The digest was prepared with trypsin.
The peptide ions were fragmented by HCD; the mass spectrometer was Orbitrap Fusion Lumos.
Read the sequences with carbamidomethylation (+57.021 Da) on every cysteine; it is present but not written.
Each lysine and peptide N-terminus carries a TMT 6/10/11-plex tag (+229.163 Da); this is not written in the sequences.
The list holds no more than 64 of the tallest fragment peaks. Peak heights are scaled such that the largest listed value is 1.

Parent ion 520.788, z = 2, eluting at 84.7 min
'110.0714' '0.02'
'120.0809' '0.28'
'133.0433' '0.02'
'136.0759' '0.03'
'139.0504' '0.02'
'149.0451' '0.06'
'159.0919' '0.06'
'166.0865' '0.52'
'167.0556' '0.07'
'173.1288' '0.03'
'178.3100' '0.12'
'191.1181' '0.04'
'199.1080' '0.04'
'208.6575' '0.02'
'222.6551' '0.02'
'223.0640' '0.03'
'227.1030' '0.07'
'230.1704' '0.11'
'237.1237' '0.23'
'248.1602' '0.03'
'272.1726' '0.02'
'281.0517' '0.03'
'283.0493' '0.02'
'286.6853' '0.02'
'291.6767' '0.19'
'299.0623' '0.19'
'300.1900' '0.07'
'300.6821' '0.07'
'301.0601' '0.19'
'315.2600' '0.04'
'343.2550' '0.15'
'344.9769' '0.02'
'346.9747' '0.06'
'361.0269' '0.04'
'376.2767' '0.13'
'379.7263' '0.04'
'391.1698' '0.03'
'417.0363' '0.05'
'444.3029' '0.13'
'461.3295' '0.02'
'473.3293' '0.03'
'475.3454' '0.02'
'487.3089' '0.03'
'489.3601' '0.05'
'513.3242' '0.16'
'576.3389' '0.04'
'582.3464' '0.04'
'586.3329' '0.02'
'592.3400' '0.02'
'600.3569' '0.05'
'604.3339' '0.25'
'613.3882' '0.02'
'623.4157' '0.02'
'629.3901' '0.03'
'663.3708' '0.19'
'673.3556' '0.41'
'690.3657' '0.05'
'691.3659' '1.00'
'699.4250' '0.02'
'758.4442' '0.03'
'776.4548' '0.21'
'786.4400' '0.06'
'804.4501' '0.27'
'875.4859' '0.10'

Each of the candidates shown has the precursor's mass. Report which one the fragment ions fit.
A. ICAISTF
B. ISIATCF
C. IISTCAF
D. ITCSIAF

Answer: D (ITCSIAF). Number of matched b and y ions: 3 for A, 3 for B, 5 for C and 8 for D.

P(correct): 98%
Peaks accounted for: 691.3659: b(4) | 166.0865: y(1) | 673.3556: b(4)-18 | 120.0809: Imm-F | 804.4501: b(5) | 604.3339: b(3) | 237.1237: y(2) | 776.4548: a(5) | 663.3708: a(4) | 343.2550: b(1) | 444.3029: b(2) | 230.1704: whole tag | 875.4859: b(6) | 786.4400: b(5)-18 | 576.3389: a(3) | 315.2600: a(1) | 133.0433: Imm-C(cam)